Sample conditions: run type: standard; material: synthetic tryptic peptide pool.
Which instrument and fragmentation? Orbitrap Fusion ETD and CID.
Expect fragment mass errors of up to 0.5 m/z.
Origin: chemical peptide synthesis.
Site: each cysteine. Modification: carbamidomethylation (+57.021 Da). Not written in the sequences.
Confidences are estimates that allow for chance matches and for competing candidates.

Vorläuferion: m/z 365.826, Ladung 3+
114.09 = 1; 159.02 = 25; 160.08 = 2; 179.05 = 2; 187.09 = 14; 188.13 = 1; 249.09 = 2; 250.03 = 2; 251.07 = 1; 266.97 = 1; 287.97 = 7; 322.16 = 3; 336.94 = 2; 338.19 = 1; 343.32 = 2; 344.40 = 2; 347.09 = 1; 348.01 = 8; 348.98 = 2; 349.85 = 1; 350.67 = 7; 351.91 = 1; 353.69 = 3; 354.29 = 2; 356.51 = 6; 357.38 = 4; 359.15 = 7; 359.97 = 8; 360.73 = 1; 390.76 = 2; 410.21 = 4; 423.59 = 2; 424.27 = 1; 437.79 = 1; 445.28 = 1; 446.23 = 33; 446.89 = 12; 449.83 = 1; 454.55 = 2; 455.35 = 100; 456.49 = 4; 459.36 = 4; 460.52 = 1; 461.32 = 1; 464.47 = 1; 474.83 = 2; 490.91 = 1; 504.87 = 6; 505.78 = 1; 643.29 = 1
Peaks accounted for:
| m/z | ion |
|---|---|
| 250.03 | y2+ +AC |
| 322.16 | y5++ +QQH |
| 455.35 | y7++ +EH |
| 504.87 | y8++ +V |
| 187.09 | b2+ +SV |
| 423.59 | b7++ |
| 459.36 | b8++ +A |
| 446.23 | y7-H2O++ |
| 159.02 | a2+ |
| 359.97 | precursor-H2O+++ |
Candidate: SVEHQQHAC - 99%
Formula: C43H66N16O16S
Explained intensity: 65%
Bonds covered: 5 of 8
Measured neutral mass: 1094.456 Da
Order taken from the database: E3-H4, Q5-H7